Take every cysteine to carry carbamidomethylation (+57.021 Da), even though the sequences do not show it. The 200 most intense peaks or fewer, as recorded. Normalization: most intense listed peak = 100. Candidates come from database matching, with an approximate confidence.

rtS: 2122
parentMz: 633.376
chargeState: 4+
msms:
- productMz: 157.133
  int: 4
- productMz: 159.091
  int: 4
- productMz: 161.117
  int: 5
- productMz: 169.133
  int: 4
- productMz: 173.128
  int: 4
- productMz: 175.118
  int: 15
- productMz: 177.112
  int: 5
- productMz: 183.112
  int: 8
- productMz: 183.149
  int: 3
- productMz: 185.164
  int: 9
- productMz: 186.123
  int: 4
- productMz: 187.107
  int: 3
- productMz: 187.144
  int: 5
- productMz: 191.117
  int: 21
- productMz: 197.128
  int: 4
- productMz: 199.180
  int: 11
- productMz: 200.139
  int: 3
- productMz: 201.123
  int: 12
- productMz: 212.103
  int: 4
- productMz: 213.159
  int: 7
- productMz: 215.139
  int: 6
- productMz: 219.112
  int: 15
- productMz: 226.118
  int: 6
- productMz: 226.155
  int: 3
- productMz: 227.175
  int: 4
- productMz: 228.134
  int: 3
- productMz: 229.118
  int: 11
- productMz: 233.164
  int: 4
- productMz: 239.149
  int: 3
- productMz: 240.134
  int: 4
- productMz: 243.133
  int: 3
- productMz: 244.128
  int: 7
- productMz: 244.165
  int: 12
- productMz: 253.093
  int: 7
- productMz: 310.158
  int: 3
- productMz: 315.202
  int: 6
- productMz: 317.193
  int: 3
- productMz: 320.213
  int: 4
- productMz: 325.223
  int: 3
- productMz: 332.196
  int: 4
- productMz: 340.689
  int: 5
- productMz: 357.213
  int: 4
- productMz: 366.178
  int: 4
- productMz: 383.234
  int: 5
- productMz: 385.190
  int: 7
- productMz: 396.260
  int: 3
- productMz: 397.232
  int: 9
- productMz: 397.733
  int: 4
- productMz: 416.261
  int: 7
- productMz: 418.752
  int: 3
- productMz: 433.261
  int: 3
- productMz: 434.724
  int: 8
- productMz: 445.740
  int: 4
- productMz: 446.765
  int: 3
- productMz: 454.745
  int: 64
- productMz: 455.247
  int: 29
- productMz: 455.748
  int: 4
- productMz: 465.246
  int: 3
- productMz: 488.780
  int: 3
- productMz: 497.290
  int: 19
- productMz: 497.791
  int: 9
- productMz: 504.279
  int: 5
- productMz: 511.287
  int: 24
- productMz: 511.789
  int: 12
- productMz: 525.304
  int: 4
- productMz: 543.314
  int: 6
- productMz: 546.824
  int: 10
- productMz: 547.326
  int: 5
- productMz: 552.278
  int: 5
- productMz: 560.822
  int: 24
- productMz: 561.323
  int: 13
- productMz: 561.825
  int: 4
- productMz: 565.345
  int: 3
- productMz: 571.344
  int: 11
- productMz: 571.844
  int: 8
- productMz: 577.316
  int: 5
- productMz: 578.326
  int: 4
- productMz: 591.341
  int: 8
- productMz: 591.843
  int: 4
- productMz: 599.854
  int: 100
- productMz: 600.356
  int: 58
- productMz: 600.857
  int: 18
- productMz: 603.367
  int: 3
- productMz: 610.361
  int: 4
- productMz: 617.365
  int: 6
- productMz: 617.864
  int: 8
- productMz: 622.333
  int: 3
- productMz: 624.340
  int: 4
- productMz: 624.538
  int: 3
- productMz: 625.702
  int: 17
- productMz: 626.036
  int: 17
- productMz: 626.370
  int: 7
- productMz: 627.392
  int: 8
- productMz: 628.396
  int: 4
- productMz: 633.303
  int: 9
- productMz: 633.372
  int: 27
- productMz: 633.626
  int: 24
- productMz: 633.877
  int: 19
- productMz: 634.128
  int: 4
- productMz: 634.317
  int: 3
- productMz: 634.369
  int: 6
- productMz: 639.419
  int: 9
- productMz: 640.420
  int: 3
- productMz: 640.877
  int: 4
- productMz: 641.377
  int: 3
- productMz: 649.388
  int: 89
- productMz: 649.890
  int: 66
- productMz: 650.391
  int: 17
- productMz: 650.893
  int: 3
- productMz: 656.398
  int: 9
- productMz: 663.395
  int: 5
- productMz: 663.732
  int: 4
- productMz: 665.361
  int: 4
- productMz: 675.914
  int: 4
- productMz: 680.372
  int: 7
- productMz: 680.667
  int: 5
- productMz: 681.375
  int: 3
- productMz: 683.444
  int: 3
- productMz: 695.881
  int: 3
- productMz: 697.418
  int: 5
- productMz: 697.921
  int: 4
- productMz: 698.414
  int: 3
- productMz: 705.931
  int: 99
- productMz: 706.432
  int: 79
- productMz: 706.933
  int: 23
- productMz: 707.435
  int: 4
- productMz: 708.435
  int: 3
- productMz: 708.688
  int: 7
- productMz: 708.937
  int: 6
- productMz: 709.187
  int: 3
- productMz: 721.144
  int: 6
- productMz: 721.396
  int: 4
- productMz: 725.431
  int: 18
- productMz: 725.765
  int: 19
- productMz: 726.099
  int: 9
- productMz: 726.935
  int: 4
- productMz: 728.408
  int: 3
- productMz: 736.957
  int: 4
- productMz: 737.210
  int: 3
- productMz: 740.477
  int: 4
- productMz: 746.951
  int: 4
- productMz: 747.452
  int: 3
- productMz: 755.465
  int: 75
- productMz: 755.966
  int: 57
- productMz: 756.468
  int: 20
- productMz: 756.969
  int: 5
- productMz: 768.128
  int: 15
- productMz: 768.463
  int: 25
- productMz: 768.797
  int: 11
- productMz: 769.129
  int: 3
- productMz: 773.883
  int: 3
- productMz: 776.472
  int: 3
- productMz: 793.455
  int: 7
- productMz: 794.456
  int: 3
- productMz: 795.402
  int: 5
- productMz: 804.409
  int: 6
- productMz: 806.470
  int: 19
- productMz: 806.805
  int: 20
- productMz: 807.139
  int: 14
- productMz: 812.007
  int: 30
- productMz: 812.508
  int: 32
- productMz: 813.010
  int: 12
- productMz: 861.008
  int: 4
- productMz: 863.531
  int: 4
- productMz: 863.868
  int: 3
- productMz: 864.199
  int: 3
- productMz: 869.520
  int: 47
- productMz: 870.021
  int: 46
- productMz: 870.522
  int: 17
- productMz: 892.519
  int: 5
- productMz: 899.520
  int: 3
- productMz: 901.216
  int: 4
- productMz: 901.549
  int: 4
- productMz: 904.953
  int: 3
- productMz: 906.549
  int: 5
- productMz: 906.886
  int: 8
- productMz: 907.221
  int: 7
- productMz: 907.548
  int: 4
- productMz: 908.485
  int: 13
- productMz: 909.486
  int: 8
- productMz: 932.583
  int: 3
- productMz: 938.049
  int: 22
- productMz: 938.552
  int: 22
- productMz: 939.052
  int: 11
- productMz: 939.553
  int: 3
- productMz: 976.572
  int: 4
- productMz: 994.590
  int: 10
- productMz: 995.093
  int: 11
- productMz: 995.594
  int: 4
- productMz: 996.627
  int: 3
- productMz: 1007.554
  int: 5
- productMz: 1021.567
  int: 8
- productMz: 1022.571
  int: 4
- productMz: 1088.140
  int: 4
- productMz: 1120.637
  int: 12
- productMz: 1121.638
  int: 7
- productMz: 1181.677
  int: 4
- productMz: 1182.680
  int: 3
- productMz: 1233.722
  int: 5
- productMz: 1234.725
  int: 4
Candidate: LDKSVIHDIVLVGGSTRIPKVQR
ID confidence: very strong, 99%
Chemical formula: C112H196N34O32
Calculated monoisotopic mass: 2529.4755 Da
Explained intensity: 79%
Cleavages seen: 15 of 22
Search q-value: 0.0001
From protein: Heat shock 70 kDa protein cognate 4 (Hsc70-4, P11147)
Location: 326-348
Species: Drosophila melanogaster
Stretches of unproven order: S4-V5, G14-R17, P19-Q22
Marked peaks:
175.12  y1
627.39  y5
740.48  y6
571.34  y10 2+
599.85  y11 2+
649.39  y12 2+
433.26  y12 3+
705.93  y13 2+
755.47  y14 2+
812.01  y15 2+
869.52  y16 2+
938.05  y17 2+
625.70  y17 3+
994.59  y18 2+
663.40  y18 3+
725.43  y20 3+
768.13  y21 3+
806.47  y22 3+
229.12  b2
357.21  b3
543.31  b5
656.40  b6
793.46  b7
397.23  b7 2+
908.49  b8
454.75  b8 2+
1021.57  b9
511.29  b9 2+
1120.64  b10
560.82  b10 2+
1233.72  b11
617.37  b11 2+
610.36  y5-NH3
1181.68  y11-NH3
591.34  y11-NH3 2+
640.88  y12-NH3 2+
697.42  y13-NH3 2+
746.95  y14-NH3 2+
861.01  y16-NH3 2+
525.30  b5-H2O
445.74  b8-H2O 2+
201.12  a2
633.37  prec 4+
185.16  int VI-CO
187.11  int SV
200.14  int VQ-CO
213.16  int VI
226.16  int PK
228.13  int VQ
244.13  int DK
253.09  int HD
315.20  int KSV
325.22  int PKV
366.18  int IHD
465.25  int VIHD
397.73  b7 2+ isotope
455.25  b8 2+ isotope
455.75  b8 2+ 2nd isotope
511.79  b9 2+ isotope
561.32  b10 2+ isotope
561.83  b10 2+ 2nd isotope
571.84  y10 2+ isotope
591.84  y11-NH3 2+ isotope
600.36  y11 2+ isotope
600.86  y11 2+ 2nd isotope
617.86  b11 2+ isotope
626.04  y17 3+ isotope
626.37  y17 3+ 2nd isotope
628.40  y5 isotope
633.63  prec 4+ isotope
633.88  prec 4+ 2nd isotope
634.13  prec 4+ 3rd isotope
641.38  y12-NH3 2+ isotope
649.89  y12 2+ isotope
650.39  y12 2+ 2nd isotope
650.89  y12 2+ 3rd isotope
663.73  y18 3+ isotope
697.92  y13-NH3 2+ isotope
706.43  y13 2+ isotope
706.93  y13 2+ 2nd isotope
707.44  y13 2+ 3rd isotope
725.77  y20 3+ isotope
726.10  y20 3+ 2nd isotope
747.45  y14-NH3 2+ isotope
755.97  y14 2+ isotope
756.47  y14 2+ 2nd isotope
756.97  y14 2+ 3rd isotope
768.46  y21 3+ isotope
768.80  y21 3+ 2nd isotope
769.13  y21 3+ 3rd isotope
794.46  b7 isotope
806.81  y22 3+ isotope
807.14  y22 3+ 2nd isotope
812.51  y15 2+ isotope
813.01  y15 2+ 2nd isotope
870.02  y16 2+ isotope
870.52  y16 2+ 2nd isotope
909.49  b8 isotope
938.55  y17 2+ isotope
939.05  y17 2+ 2nd isotope
939.55  y17 2+ 3rd isotope
995.09  y18 2+ isotope
995.59  y18 2+ 2nd isotope
1022.57  b9 isotope
1121.64  b10 isotope
1182.68  y11-NH3 isotope
1234.73  b11 isotope

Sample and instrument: The analysed material came from Drosophila melanogaster. Sample conditions: material: ovary; genotype: transgenic Zucchini-TurboID; treatment: bait: Zucchini-TurboID; extract: streptavidin-enriched biotinylated peptides. Digestion of the proteins employed trypsin. The fragmentation method was HCD, and the measurements were made on Orbitrap Eclipse.